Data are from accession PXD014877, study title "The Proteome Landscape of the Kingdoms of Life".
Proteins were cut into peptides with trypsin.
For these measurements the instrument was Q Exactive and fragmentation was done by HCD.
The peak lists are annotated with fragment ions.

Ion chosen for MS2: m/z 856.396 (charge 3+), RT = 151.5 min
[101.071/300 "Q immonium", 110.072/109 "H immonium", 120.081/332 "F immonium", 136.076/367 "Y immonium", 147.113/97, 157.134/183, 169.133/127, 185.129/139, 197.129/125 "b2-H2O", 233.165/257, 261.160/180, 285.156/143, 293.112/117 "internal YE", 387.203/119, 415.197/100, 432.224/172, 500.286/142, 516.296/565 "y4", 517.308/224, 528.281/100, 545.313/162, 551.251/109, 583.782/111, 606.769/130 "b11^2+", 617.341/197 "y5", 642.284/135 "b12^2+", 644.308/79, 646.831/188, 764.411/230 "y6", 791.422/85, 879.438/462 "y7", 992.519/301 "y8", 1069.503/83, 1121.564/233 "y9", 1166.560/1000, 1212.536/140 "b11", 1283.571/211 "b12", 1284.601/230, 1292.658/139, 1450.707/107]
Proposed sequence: ITYHPDGQDGQAYEIDFTPPFR 90%
Molecular formula: C117H163N29O37
Calculated mass: 2566.1765 Da
Bond coverage: 8 of 21
Neutral mass: 2566.166 Da